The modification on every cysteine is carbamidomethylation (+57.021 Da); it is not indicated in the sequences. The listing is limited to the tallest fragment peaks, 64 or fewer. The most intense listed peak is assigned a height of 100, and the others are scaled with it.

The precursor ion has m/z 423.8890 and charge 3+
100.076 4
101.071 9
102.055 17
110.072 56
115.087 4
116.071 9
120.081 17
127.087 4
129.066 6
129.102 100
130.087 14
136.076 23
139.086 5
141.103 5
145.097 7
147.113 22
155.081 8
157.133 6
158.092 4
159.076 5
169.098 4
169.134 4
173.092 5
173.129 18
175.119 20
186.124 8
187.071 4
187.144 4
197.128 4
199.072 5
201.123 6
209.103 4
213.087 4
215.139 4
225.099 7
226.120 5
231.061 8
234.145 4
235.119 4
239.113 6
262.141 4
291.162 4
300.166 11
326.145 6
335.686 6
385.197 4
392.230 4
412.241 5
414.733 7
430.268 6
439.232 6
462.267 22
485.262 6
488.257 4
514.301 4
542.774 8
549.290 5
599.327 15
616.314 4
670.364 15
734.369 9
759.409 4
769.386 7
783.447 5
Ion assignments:
imm H: 110.072
y1-NH3: 158.092
b2-NH3: 169.098
y1: 175.119
b2: 186.124
y5-H2O(2+): 291.162
y5(2+): 300.166
y6(2+): 335.686
y7(2+): 392.230
y4: 462.267
y9(2+): 485.262
y10(2+): 542.774
y5: 599.327
y6: 670.364
y7: 783.447
First choice: GKDDALAHSSIR
Match probability: 99%
Close rivals: none close
Elemental formula: C52H88N18O19; Monoisotopic mass: 1268.6473 Da; Matched intensity: 30%; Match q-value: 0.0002; Protein's organism: Saccharomyces cerevisiae; Neutral mass: 1268.645 Da; Specificity: one end was not made by the enzyme

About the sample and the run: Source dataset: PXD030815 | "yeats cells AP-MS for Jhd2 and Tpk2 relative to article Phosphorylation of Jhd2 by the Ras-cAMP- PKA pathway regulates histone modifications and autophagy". Sample species: Saccharomyces cerevisiae. The peptides come from proteins digested with trypsin. These are HCD spectra acquired on Q Exactive HF.